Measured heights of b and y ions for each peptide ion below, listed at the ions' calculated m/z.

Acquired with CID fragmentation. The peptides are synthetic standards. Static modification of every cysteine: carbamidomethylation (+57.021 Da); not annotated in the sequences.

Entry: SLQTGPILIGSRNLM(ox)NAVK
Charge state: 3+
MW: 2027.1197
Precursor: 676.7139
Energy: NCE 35
m/e, RelativeIntensity, Annotation
1331.746, 1, y12
1105.578, 1, y10
1067.609, 1, b11
1048.557, 1, y9
961.525, 1, y8
941.514, 1, b18++
914.509, 100, y17++
850.480, 88, y16++
810.472, 1, b8
805.424, 1, y7
799.956, 49, y15++
799.440, 1, b15++
771.445, 21, y14++
725.922, 1, b14++
722.919, 1, y13++
697.388, 1, b7
666.377, 8, y12++
612.359, 2, b12++
609.835, 68, y11++
584.304, 2, b6
578.297, 1, y5
553.293, 7, y10++
524.782, 1, y9++
487.251, 2, b5
481.266, 1, y8++
431.261, 1, y4
430.230, 6, b4
403.215, 1, y7++
346.194, 1, y6++
329.182, 3, b3
289.652, 1, y5++
246.181, 1, y2
201.123, 3, b2

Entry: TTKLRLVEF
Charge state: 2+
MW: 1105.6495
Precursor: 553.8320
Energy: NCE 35
m/e, RelativeIntensity, Annotation
1005.609, 1, y8
941.578, 15, b8
904.561, 27, y7
812.535, 77, b7
776.466, 47, y6
713.467, 11, b6
663.382, 22, y5
600.383, 10, b5
507.281, 1, y4
503.308, 15, y8++
471.293, 96, b8++
452.784, 100, y7++
444.282, 16, b4
406.771, 10, b7++
357.237, 2, b6++
332.195, 1, y5++
331.198, 3, b3
300.695, 1, b5++
295.129, 8, y2
203.103, 9, b2
166.086, 6, y1

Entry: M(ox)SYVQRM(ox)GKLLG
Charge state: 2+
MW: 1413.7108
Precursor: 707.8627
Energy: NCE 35
m/e, RelativeIntensity, Annotation
1267.683, 1, y11
1180.651, 2, y10
1113.518, 6, b9
1017.587, 5, y9
985.423, 6, b8
928.402, 7, b7
918.519, 8, y8
790.460, 5, y7
781.366, 6, b6
670.347, 65, b11++
634.359, 8, y6
634.345, 8, y11++
625.265, 4, b5
613.805, 100, b10++
590.829, 5, y10++
557.263, 22, b9++
509.297, 5, y9++
497.206, 8, b4
493.215, 2, b8++
487.324, 5, y5
459.763, 2, y8++
430.302, 3, y4
398.138, 14, b3
391.187, 2, b6++
302.207, 2, y3
235.075, 5, b2

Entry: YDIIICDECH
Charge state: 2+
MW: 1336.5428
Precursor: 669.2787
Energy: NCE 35
m/e, RelativeIntensity, Annotation
1182.481, 1, b9
1174.487, 1, y9
1059.460, 11, y8
1022.450, 2, b8
946.376, 50, y7
893.407, 5, b7
833.292, 100, y6
778.380, 7, b6
720.208, 78, y5
618.350, 33, b5
587.747, 1, y9++
560.177, 18, y4
530.234, 17, y8++
505.266, 44, b4
473.691, 1, y7++
445.150, 4, y3
417.149, 2, y6++
392.182, 48, b3
316.107, 2, y2
279.098, 11, b2

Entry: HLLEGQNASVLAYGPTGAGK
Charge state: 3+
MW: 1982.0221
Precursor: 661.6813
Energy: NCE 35
m/e, RelativeIntensity, Annotation
1651.844, 1, b16
1453.743, 1, b14
1396.722, 1, b13
1305.680, 1, y14
1233.659, 2, b12
1191.637, 1, y13
1162.621, 1, b11
1120.600, 2, y12
1049.537, 10, b10
1033.568, 1, y11
950.469, 3, b9
934.499, 17, y10
923.489, 1, y19++
918.966, 3, b19++
890.455, 32, b18++
866.947, 3, y18++
863.437, 4, b8
854.936, 3, b17++
826.426, 7, b16++
821.415, 30, y9
810.405, 1, y17++
792.400, 4, b7
750.378, 61, y8
727.375, 54, b14++
717.373, 2, y15++
698.865, 84, b13++
678.357, 3, b6
653.344, 16, y14++
617.333, 100, b12++
596.322, 4, y13++
587.315, 88, y7
581.814, 51, b11++
560.803, 5, y12++
550.298, 2, b5
530.293, 36, y6
525.272, 15, b10++
517.287, 6, y11++
493.277, 2, b4
475.738, 3, b9++
467.753, 7, y10++
433.241, 2, y5
432.222, 5, b8++
411.211, 3, y9++
396.704, 2, b7++
375.693, 2, y8++
364.234, 1, b3
339.682, 1, b6++
332.193, 3, y4
294.161, 1, y7++
275.171, 2, y3
265.650, 1, y6++
251.150, 1, b2
247.142, 1, b4++
217.124, 1, y5++
204.134, 2, y2

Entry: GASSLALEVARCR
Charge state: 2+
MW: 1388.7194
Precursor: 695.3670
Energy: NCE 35
m/e, RelativeIntensity, Annotation
1261.668, 5, y11
1215.615, 41, b12
1174.636, 4, y10
1087.604, 8, y9
1055.584, 59, b11
974.520, 30, y8
903.483, 28, y7
899.483, 9, b10
828.446, 7, b9
790.399, 32, y6
729.378, 16, b8
666.856, 9, y12++
661.356, 100, y5
631.338, 53, y11++
608.311, 7, b12++
600.335, 17, b7
587.822, 85, y10++
562.288, 28, y4
544.306, 25, y9++
528.296, 5, b11++
491.251, 13, y3
487.764, 45, y8++
487.251, 45, b6
452.245, 34, y7++
416.214, 16, b5
395.703, 4, y6++
335.150, 45, y2
303.130, 12, b4
216.098, 7, b3

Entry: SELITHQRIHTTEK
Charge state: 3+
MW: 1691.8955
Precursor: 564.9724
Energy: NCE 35
m/e, RelativeIntensity, Annotation
1417.755, 1, b12
1250.660, 1, y10
1215.659, 1, b10
1149.612, 1, y9
1078.600, 1, b9
1012.553, 1, y8
965.516, 1, b8
884.495, 1, y7
809.415, 2, b7
803.439, 5, y13++
773.902, 19, b13++
738.918, 100, y12++
728.394, 2, y6
709.381, 2, b12++
682.376, 58, y11++
681.357, 3, b6
658.857, 2, b11++
625.834, 62, y10++
615.310, 3, y5
608.333, 6, b10++
539.804, 3, b9++
483.262, 5, b8++
478.251, 4, y4
443.250, 8, b4
405.211, 1, b7++
377.203, 2, y3
364.701, 1, y6++
341.182, 1, b6++
330.166, 19, b3
308.158, 1, y5++
276.155, 1, y2
239.629, 1, y4++
217.082, 25, b2
189.105, 11, y3++

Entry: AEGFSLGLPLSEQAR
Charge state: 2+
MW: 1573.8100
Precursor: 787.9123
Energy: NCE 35
m/e, RelativeIntensity, Annotation
1400.706, 1, b14
1374.738, 1, y13
1329.668, 1, b13
1317.716, 1, y12
1201.610, 2, b12
1170.648, 10, y11
1083.616, 9, y10
1072.567, 1, b11
985.535, 2, b10
970.532, 44, y9
913.510, 12, y8
872.451, 1, b9
800.426, 100, y7
775.398, 26, b8
752.394, 1, y14++
703.373, 1, y6
687.872, 4, y13++
662.314, 3, b7
659.362, 2, y12++
605.293, 7, b6
590.289, 6, y5
585.828, 1, y11++
542.311, 1, y10++
503.257, 4, y4
492.209, 2, b5
457.259, 1, y8++
405.177, 2, b4
374.215, 3, y3
258.108, 1, b3
246.156, 1, y2

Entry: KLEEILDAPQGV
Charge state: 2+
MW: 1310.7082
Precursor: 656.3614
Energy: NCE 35
m/e, RelativeIntensity, Annotation
1194.636, 1, b11
1183.620, 1, y11
1137.615, 13, b10
1070.536, 2, y10
1009.556, 4, b9
941.494, 6, y9
912.504, 99, b8
841.467, 46, b7
812.451, 9, y8
726.440, 70, b6
699.367, 54, y7
613.356, 64, b5
597.822, 28, b11++
586.283, 43, y6
569.311, 29, b10++
505.282, 2, b9++
500.271, 8, b4
471.256, 46, y5
456.755, 1, b8++
421.237, 1, b7++
400.219, 100, y4
371.229, 4, b3
363.723, 1, b6++
303.166, 1, y3
242.186, 1, b2